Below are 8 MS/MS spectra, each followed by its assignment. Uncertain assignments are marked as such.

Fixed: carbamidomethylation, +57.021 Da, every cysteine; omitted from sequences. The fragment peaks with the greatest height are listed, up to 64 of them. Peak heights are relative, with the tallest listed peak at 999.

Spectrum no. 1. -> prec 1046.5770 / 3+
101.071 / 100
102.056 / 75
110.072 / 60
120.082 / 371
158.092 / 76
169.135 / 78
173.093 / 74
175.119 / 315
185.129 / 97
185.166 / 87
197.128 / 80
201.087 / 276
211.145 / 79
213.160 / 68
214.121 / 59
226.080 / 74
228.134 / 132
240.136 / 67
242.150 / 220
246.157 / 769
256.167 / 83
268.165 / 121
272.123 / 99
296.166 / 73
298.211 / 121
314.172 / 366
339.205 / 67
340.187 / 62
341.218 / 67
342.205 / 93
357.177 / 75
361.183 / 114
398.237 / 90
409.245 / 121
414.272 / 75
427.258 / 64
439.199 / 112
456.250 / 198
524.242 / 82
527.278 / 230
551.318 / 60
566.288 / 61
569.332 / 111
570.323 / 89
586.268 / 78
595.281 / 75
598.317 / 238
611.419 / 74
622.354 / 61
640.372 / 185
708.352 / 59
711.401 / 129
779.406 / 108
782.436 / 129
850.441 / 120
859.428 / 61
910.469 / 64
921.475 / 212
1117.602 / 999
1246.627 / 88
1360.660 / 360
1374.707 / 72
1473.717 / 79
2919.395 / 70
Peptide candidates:
1. EALLAAAAAANLEVLQLINEPVAAALAYDAR via the M+2 peak, 90%
2. EALLAAAAAAN(+0.98)LEVLQLINEPVAAALAYDAR via the M+1 peak, 5%
Either deamidation, or the instrument picked a heavier isotope.
From protein: Chaperone dnaK (NCU00692, Q7SHW2)
Neutral mass: 3136.709 Da (M+2 peak)
Peak labels (first sequence):
101.071 / 100 immonium Q
102.056 / 75 a1
110.072 / 60 unassigned
120.082 / 371 unassigned
158.092 / 76 y1-NH3
169.135 / 78 int. PV-CO
173.093 / 74 a2
175.119 / 315 y1
185.129 / 97 int. AL
185.166 / 87 int. VL-CO
197.128 / 80 int. PV
201.087 / 276 b2
211.145 / 79 unassigned
213.160 / 68 int. VL
214.121 / 59 unassigned
226.080 / 74 unassigned
228.134 / 132 int. NL
240.136 / 67 unassigned
242.150 / 220 int. LQ
246.157 / 769 y2
256.167 / 83 int. LAA
268.165 / 121 int. PVA
272.123 / 99 unassigned
296.166 / 73 b3-H2O
298.211 / 121 int. ALL
314.172 / 366 b3
339.205 / 67 int. PVAA
340.187 / 62 unassigned
341.218 / 67 int. VLQ
342.205 / 93 int. LEV
357.177 / 75 int. NLE
361.183 / 114 y3
398.237 / 90 unassigned
409.245 / 121 b4-H2O
414.272 / 75 unassigned
427.258 / 64 b4
439.199 / 112 unassigned
456.250 / 198 unassigned
524.242 / 82 y4
527.278 / 230 unassigned
551.318 / 60 b6-H2O
566.288 / 61 unassigned
569.332 / 111 b6
570.323 / 89 unassigned
586.268 / 78 unassigned
595.281 / 75 y5
598.317 / 238 unassigned
611.419 / 74 unassigned
622.354 / 61 b7-H2O
640.372 / 185 b7
708.352 / 59 unassigned
711.401 / 129 b8
779.406 / 108 y7
782.436 / 129 b9
850.441 / 120 y8
859.428 / 61 unassigned
910.469 / 64 unassigned
921.475 / 212 y9
1117.602 / 999 y11
1246.627 / 88 y12
1360.660 / 360 y13
1374.707 / 72 unassigned
1473.717 / 79 unassigned
2919.395 / 70 unassigned

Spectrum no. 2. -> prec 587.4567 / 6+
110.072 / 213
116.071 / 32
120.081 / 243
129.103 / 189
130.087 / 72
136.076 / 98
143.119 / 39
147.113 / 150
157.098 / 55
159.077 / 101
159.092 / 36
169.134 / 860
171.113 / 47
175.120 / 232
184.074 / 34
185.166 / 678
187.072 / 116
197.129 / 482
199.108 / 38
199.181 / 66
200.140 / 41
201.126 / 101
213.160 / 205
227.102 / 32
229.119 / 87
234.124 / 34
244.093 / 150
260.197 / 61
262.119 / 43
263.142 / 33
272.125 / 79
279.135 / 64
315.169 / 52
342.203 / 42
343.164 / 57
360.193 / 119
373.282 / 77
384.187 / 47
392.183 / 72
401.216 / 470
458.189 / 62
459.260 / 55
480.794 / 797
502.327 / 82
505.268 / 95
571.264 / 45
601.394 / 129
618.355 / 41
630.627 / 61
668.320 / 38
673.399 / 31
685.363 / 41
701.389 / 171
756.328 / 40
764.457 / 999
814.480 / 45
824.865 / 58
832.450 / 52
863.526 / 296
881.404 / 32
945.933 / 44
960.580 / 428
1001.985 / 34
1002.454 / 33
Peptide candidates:
1. DAGVDIIPSNDFAHYDHVLDHIQLFNAVPER via the M+2 peak, 40%
2. DAGVDIIPSN(+0.98)DFAHYDHVLDHIQLFNAVPER via the M+1 peak, 40%
3. DAGVDIIPSNDFAHYDHVLDHIQ(+0.98)LFNAVPER via the M+1 peak, 10%
Either deamidation, or the instrument picked a heavier isotope.
From protein: 5-methyltetrahydropteroyltriglutamate--homocysteine S-methyltransferase (met-8, Q1K5P6)
Neutral mass: 3518.697 Da (M+2 peak)
Peak labels (first sequence):
110.072 / 213 immonium H
116.071 / 32 unassigned
120.081 / 243 immonium F
129.103 / 189 unassigned
130.087 / 72 unassigned
136.076 / 98 immonium Y
143.119 / 39 unassigned
147.113 / 150 unassigned
157.098 / 55 unassigned
159.077 / 101 a2
159.092 / 36 unassigned
169.134 / 860 unassigned
171.113 / 47 unassigned
175.120 / 232 y1
184.074 / 34 unassigned
185.166 / 678 unassigned
187.072 / 116 b2
197.129 / 482 unassigned
199.108 / 38 unassigned
199.181 / 66 unassigned
200.140 / 41 unassigned
201.126 / 101 unassigned
213.160 / 205 unassigned
227.102 / 32 unassigned
229.119 / 87 unassigned
234.124 / 34 unassigned
244.093 / 150 b3
260.197 / 61 unassigned
262.119 / 43 unassigned
263.142 / 33 unassigned
272.125 / 79 int. GVD
279.135 / 64 unassigned
315.169 / 52 a4
342.203 / 42 int. DII
343.164 / 57 b4
360.193 / 119 unassigned
373.282 / 77 unassigned
384.187 / 47 y3-NH3
392.183 / 72 unassigned
401.216 / 470 y3
458.189 / 62 b5
459.260 / 55 unassigned
480.794 / 797 unassigned
502.327 / 82 unassigned
505.268 / 95 unassigned
571.264 / 45 unassigned
601.394 / 129 unassigned
618.355 / 41 unassigned
630.627 / 61 unassigned
668.320 / 38 unassigned
673.399 / 31 unassigned
685.363 / 41 y6
701.389 / 171 unassigned
756.328 / 40 unassigned
764.457 / 999 unassigned
814.480 / 45 unassigned
824.865 / 58 unassigned
832.450 / 52 unassigned
863.526 / 296 unassigned
881.404 / 32 unassigned
945.933 / 44 unassigned
960.580 / 428 unassigned
1001.985 / 34 unassigned
1002.454 / 33 unassigned

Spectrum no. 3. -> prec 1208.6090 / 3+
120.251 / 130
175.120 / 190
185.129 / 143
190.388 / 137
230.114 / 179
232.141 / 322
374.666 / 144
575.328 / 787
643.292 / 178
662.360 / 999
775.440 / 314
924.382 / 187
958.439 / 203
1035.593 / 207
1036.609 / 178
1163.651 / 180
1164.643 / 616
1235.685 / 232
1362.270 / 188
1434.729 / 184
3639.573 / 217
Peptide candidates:
1. DHGINCNLTLM(+15.99)FSLTQAIAAAEAGAFLISPFVGR via the M+2 peak, 70%
2. DHGINCNLTLM(+15.99)FSLTQ(+0.98)AIAAAEAGAFLISPFVGR via the M+1 peak, 10%
Either deamidation, or the instrument picked a heavier isotope.
From protein: Transaldolase (NCU02136, Q7SE40)
Neutral mass: 3622.805 Da (M+2 peak)
Peak labels (first sequence):
120.251 / 130 unassigned
175.120 / 190 y1
185.129 / 143 int. AI
190.388 / 137 unassigned
230.114 / 179 int. TQ
232.141 / 322 y2
374.666 / 144 unassigned
575.328 / 787 y5
643.292 / 178 b11++
662.360 / 999 y6
775.440 / 314 y7
924.382 / 187 b8
958.439 / 203 b17-NH3++
1035.593 / 207 y9
1036.609 / 178 unassigned
1163.651 / 180 y11
1164.643 / 616 unassigned
1235.685 / 232 unassigned
1362.270 / 188 unassigned
1434.729 / 184 unassigned
3639.573 / 217 unassigned

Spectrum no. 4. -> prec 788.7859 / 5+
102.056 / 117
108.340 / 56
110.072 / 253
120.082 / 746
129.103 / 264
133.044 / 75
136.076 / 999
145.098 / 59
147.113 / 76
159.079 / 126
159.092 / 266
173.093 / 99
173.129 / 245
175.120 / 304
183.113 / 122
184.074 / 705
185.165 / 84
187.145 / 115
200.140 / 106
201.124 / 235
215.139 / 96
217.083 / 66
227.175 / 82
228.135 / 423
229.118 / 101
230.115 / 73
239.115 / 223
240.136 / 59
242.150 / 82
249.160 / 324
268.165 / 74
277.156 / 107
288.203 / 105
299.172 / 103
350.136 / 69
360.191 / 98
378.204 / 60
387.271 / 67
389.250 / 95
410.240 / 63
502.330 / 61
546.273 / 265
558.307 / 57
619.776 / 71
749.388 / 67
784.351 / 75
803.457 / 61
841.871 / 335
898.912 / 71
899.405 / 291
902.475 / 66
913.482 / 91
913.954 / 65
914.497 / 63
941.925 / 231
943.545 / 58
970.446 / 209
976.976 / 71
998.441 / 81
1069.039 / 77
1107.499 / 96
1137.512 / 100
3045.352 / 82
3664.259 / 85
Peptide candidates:
1. YLTLAEVFESLNLTAYDLSIDTLDMHAHTDSFHR via the M+1 peak, 80%
2. YLTLAEVFESLN(+0.98)LTAYDLSIDTLDMHAHTDSFHR, 5%
Either deamidation, or the instrument picked a heavier isotope.
From protein: AMP deaminase (NCU02979, F5HH09)
Neutral mass: 3938.893 Da (M+1 peak)
Peak labels (first sequence):
102.056 / 117 immonium E
108.340 / 56 unassigned
110.072 / 253 immonium H
120.082 / 746 immonium F
129.103 / 264 unassigned
133.044 / 75 unassigned
136.076 / 999 immonium Y
145.098 / 59 int. TA-CO
147.113 / 76 unassigned
159.079 / 126 unassigned
159.092 / 266 unassigned
173.093 / 99 int. TA
173.129 / 245 int. SL-CO
175.120 / 304 y1
183.113 / 122 int. SL-H2O
184.074 / 705 unassigned
185.165 / 84 unassigned
187.145 / 115 int. LT-CO
200.140 / 106 int. LN-CO
201.124 / 235 int. SL
215.139 / 96 int. LT
217.083 / 66 int. ES
227.175 / 82 unassigned
228.135 / 423 int. LN
229.118 / 101 int. EV
230.115 / 73 unassigned
239.115 / 223 int. HT
240.136 / 59 unassigned
242.150 / 82 unassigned
249.160 / 324 a2
268.165 / 74 unassigned
277.156 / 107 b2
288.203 / 105 unassigned
299.172 / 103 unassigned
350.136 / 69 int. AYD
360.191 / 98 b3-H2O
378.204 / 60 b3
387.271 / 67 unassigned
389.250 / 95 unassigned
410.240 / 63 unassigned
502.330 / 61 unassigned
546.273 / 265 y4
558.307 / 57 unassigned
619.776 / 71 y10++
749.388 / 67 unassigned
784.351 / 75 y13++
803.457 / 61 unassigned
841.871 / 335 y14++
898.912 / 71 unassigned
899.405 / 291 y7
902.475 / 66 unassigned
913.482 / 91 unassigned
913.954 / 65 unassigned
914.497 / 63 unassigned
941.925 / 231 y16++
943.545 / 58 unassigned
970.446 / 209 y8
976.976 / 71 unassigned
998.441 / 81 unassigned
1069.039 / 77 unassigned
1107.499 / 96 y9
1137.512 / 100 y19++
3045.352 / 82 unassigned
3664.259 / 85 unassigned

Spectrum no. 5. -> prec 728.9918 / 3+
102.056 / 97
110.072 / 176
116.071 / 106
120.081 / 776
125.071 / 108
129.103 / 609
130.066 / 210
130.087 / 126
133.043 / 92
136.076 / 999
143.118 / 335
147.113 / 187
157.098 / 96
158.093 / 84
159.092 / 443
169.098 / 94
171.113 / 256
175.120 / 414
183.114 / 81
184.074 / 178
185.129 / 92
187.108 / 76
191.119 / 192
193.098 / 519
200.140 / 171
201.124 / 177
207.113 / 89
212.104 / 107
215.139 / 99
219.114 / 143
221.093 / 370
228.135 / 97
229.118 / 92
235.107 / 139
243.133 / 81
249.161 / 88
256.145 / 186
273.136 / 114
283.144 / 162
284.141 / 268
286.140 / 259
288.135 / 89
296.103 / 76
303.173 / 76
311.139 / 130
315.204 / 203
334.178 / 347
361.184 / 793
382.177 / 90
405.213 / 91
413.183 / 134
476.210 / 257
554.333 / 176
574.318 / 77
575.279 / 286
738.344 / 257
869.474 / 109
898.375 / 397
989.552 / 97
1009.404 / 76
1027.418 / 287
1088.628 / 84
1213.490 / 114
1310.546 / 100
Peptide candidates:
1. GYLAFYASPWECYVDGER via the M+2 peak, 99%
From protein: DUF427 domain-containing protein (NCU01855, Q7SD13)
Neutral mass: 2183.954 Da (M+2 peak)
Peak labels:
102.056 / 97 immonium E
110.072 / 176 unassigned
116.071 / 106 unassigned
120.081 / 776 immonium F
125.071 / 108 unassigned
129.103 / 609 unassigned
130.066 / 210 unassigned
130.087 / 126 unassigned
133.043 / 92 immonium C(cam)
136.076 / 999 immonium Y
143.118 / 335 unassigned
147.113 / 187 unassigned
157.098 / 96 unassigned
158.093 / 84 y1-NH3
159.092 / 443 immonium W
169.098 / 94 unassigned
171.113 / 256 unassigned
175.120 / 414 y1
183.114 / 81 unassigned
184.074 / 178 unassigned
185.129 / 92 int. LA
187.108 / 76 unassigned
191.119 / 192 int. AF-CO
193.098 / 519 a2
200.140 / 171 unassigned
201.124 / 177 unassigned
207.113 / 89 int. YA-CO
212.104 / 107 unassigned
215.139 / 99 unassigned
219.114 / 143 int. AF
221.093 / 370 b2
228.135 / 97 unassigned
229.118 / 92 unassigned
235.107 / 139 int. YA
243.133 / 81 unassigned
249.161 / 88 unassigned
256.145 / 186 int. PW-CO
273.136 / 114 unassigned
283.144 / 162 int. FY-CO
284.141 / 268 int. PW
286.140 / 259 unassigned
288.135 / 89 unassigned
296.103 / 76 unassigned
303.173 / 76 unassigned
311.139 / 130 int. FY
315.204 / 203 unassigned
334.178 / 347 b3
361.184 / 793 y3
382.177 / 90 int. AFY
405.213 / 91 b4
413.183 / 134 int. PWE
476.210 / 257 y4
554.333 / 176 unassigned
574.318 / 77 unassigned
575.279 / 286 y5
738.344 / 257 y6
869.474 / 109 unassigned
898.375 / 397 y7
989.552 / 97 unassigned
1009.404 / 76 y8-H2O
1027.418 / 287 y8
1088.628 / 84 unassigned
1213.490 / 114 y9
1310.546 / 100 y10

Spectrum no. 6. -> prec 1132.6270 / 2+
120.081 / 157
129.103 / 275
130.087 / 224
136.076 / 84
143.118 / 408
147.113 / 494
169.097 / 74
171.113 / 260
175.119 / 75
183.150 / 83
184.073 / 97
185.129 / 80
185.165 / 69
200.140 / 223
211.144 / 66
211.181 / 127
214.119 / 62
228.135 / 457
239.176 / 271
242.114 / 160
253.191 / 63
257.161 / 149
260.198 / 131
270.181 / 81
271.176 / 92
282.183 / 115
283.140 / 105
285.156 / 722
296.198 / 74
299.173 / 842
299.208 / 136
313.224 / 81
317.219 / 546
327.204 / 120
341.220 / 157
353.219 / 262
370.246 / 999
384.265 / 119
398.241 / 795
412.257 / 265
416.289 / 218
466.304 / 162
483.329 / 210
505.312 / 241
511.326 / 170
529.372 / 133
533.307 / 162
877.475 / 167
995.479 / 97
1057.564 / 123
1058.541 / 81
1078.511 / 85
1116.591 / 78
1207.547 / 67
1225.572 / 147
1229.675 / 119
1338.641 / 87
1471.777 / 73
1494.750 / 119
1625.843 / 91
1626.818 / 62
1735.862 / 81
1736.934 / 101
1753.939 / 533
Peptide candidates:
1. AVGGIIPANSTLIFETELVGIK with a sodium ion in place of a proton (+21.982 Da); the site is not settled, 90%
From protein: FK506-binding protein 1A (fkr-2, P20080)
Neutral mass: 2263.239 Da
Peak labels:
120.081 / 157 immonium F
129.103 / 275 y1-H2O
130.087 / 224 y1-NH3
136.076 / 84 unassigned
143.118 / 408 a2
147.113 / 494 y1
169.097 / 74 int. PA
171.113 / 260 b2
175.119 / 75 unassigned
183.150 / 83 int. IP-CO
184.073 / 97 unassigned
185.129 / 80 unassigned
185.165 / 69 unassigned
200.140 / 223 a3
211.144 / 66 int. IP
211.181 / 127 unassigned
214.119 / 62 int. VGG
228.135 / 457 b3
239.176 / 271 unassigned
242.114 / 160 unassigned
253.191 / 63 unassigned
257.161 / 149 a4
260.198 / 131 y2
270.181 / 81 int. LVG
271.176 / 92 unassigned
282.183 / 115 int. IPA
283.140 / 105 int. PAN
285.156 / 722 b4
296.198 / 74 unassigned
299.173 / 842 unassigned
299.208 / 136 y3-H2O
313.224 / 81 unassigned
317.219 / 546 y3
327.204 / 120 int. VGGI
341.220 / 157 int. GGII
353.219 / 262 unassigned
370.246 / 999 a5
384.265 / 119 unassigned
398.241 / 795 b5
412.257 / 265 unassigned
416.289 / 218 y4
466.304 / 162 unassigned
483.329 / 210 a6
505.312 / 241 unassigned
511.326 / 170 b6
529.372 / 133 y5
533.307 / 162 unassigned
877.475 / 167 y16++
995.479 / 97 unassigned
1057.564 / 123 y9
1058.541 / 81 unassigned
1078.511 / 85 unassigned
1116.591 / 78 unassigned
1207.547 / 67 unassigned
1225.572 / 147 unassigned
1229.675 / 119 unassigned
1338.641 / 87 unassigned
1471.777 / 73 unassigned
1494.750 / 119 unassigned
1625.843 / 91 unassigned
1626.818 / 62 unassigned
1735.862 / 81 unassigned
1736.934 / 101 unassigned
1753.939 / 533 y16

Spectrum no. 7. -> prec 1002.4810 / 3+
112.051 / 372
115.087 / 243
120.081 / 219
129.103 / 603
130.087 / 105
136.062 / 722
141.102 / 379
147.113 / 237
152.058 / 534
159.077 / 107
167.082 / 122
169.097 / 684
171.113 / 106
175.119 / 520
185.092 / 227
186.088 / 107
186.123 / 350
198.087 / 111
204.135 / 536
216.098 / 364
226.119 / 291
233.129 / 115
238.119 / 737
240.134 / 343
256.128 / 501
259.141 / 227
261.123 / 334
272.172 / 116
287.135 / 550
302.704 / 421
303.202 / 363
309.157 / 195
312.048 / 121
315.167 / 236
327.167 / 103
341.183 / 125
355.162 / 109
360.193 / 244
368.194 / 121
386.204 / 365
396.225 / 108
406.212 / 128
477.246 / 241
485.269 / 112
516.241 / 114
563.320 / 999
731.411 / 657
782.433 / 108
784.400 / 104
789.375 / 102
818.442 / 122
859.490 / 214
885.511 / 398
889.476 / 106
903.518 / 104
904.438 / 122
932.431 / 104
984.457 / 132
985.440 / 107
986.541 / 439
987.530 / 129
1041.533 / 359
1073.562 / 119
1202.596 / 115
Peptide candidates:
1. ASGAVVGSGTNS(+79.97)PAPASPAAAESPASPAPYVGK via the M+2 peak, 50%
2. ASGAVVGSGTNSPAPAS(+79.97)PAAAESPASPAPYVGK via the M+2 peak, 15%
3. ASGAVVGSGTNSPAPASPAAAES(+79.97)PASPAPYVGK via the M+2 peak, 10%
4. ASGAVVGS(+79.97)GTNSPAPASPAAAESPASPAPYVGK via the M+2 peak, 5%
Localization is not certain.
From protein: Pre-mRNA-processing ATP-dependent RNA helicase prp-5 (prp-5, Q7SH33)
Neutral mass: 3004.421 Da (M+2 peak)
Peak labels (first sequence):
112.051 / 372 unassigned
115.087 / 243 unassigned
120.081 / 219 unassigned
129.103 / 603 y1-H2O
130.087 / 105 y1-NH3
136.062 / 722 unassigned
141.102 / 379 unassigned
147.113 / 237 y1
152.058 / 534 unassigned
159.077 / 107 b2
167.082 / 122 unassigned
169.097 / 684 unassigned
171.113 / 106 unassigned
175.119 / 520 unassigned
185.092 / 227 unassigned
186.088 / 107 unassigned
186.123 / 350 y2-H2O
198.087 / 111 b3-H2O
204.135 / 536 y2
216.098 / 364 b3
226.119 / 291 unassigned
233.129 / 115 unassigned
238.119 / 737 int. PAS-H2O
240.134 / 343 int. APA
256.128 / 501 int. PAS
259.141 / 227 a4
261.123 / 334 unassigned
272.172 / 116 unassigned
287.135 / 550 b4
302.704 / 421 unassigned
303.202 / 363 y3
309.157 / 195 unassigned
312.048 / 121 unassigned
315.167 / 236 int. SGAV
327.167 / 103 int. APAS
341.183 / 125 unassigned
355.162 / 109 unassigned
360.193 / 244 int. PYV
368.194 / 121 b5-H2O
386.204 / 365 b5
396.225 / 108 unassigned
406.212 / 128 unassigned
477.246 / 241 unassigned
485.269 / 112 b6
516.241 / 114 unassigned
563.320 / 999 y5
731.411 / 657 y7
782.433 / 108 unassigned
784.400 / 104 unassigned
789.375 / 102 unassigned
818.442 / 122 y8
859.490 / 214 unassigned
885.511 / 398 unassigned
889.476 / 106 y9
903.518 / 104 unassigned
904.438 / 122 unassigned
932.431 / 104 unassigned
984.457 / 132 unassigned
985.440 / 107 unassigned
986.541 / 439 y10
987.530 / 129 unassigned
1041.533 / 359 unassigned
1073.562 / 119 y11
1202.596 / 115 y12

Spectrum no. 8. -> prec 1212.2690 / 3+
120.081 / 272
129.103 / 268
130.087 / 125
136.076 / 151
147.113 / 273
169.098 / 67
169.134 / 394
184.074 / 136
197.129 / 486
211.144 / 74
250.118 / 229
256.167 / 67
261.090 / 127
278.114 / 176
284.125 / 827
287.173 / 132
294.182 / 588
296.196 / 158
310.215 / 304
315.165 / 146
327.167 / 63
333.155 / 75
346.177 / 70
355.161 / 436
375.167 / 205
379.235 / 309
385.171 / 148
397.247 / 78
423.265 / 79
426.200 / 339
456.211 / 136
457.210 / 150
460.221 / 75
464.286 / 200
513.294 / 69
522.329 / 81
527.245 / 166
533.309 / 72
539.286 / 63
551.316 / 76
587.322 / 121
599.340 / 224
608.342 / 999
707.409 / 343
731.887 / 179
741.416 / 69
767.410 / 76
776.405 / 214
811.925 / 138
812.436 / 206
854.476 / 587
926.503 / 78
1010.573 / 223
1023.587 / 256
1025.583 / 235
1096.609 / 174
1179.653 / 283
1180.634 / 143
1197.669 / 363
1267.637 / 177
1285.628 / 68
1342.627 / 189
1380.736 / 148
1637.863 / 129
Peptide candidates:
1. LPVVNFAAGGVATPADAALMM(+15.99)EFGCDGVFVGSGIFK via the M+3 peak, 55%
2. LPVVNFAAGGVATPADAALM(+15.99)MEFGCDGVFVGSGIFK via the M+3 peak, 35%
Localization is not certain.
From protein: Probable pyridoxal 5'-phosphate synthase subunit pdx-1 (pdx-1, Q9C1K6)
Neutral mass: 3633.785 Da (M+3 peak)
Peak labels (first sequence):
120.081 / 272 immonium F
129.103 / 268 y1-H2O
130.087 / 125 y1-NH3
136.076 / 151 unassigned
147.113 / 273 y1
169.098 / 67 int. PA
169.134 / 394 int. PV-CO
184.074 / 136 unassigned
197.129 / 486 int. PV
211.144 / 74 b2
250.118 / 229 unassigned
256.167 / 67 int. AAL
261.090 / 127 unassigned
278.114 / 176 unassigned
284.125 / 827 int. PAD
287.173 / 132 unassigned
294.182 / 588 y2
296.196 / 158 int. PVV
310.215 / 304 b3
315.165 / 146 int. GSGI
327.167 / 63 unassigned
333.155 / 75 int. NFA
346.177 / 70 unassigned
355.161 / 436 int. PADA
375.167 / 205 unassigned
379.235 / 309 unassigned
385.171 / 148 int. TPAD
397.247 / 78 unassigned
423.265 / 79 unassigned
426.200 / 339 int. PADAA
456.211 / 136 unassigned
457.210 / 150 unassigned
460.221 / 75 unassigned
464.286 / 200 y4
513.294 / 69 unassigned
522.329 / 81 unassigned
527.245 / 166 unassigned
533.309 / 72 y5-H2O
539.286 / 63 int. PADAAL
551.316 / 76 y5
587.322 / 121 unassigned
599.340 / 224 unassigned
608.342 / 999 y6
707.409 / 343 y7
731.887 / 179 unassigned
741.416 / 69 b7
767.410 / 76 unassigned
776.405 / 214 unassigned
811.925 / 138 unassigned
812.436 / 206 unassigned
854.476 / 587 y8
926.503 / 78 b10
1010.573 / 223 y10
1023.587 / 256 unassigned
1025.583 / 235 b11
1096.609 / 174 b12
1179.653 / 283 b13-H2O
1180.634 / 143 b13-NH3
1197.669 / 363 b13
1267.637 / 177 y12-H2O
1285.628 / 68 y12
1342.627 / 189 y13
1380.736 / 148 unassigned
1637.863 / 129 unassigned

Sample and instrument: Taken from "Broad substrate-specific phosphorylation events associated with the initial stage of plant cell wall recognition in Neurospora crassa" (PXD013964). The specimen is from Neurospora crassa. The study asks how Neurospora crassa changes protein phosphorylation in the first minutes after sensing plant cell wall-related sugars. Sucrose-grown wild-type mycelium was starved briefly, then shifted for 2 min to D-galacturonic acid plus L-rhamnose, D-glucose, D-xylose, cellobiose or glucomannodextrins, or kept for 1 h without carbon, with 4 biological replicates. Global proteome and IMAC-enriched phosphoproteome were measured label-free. Protease for the digest: trypsin. What were the spectra measured on? Q Exactive.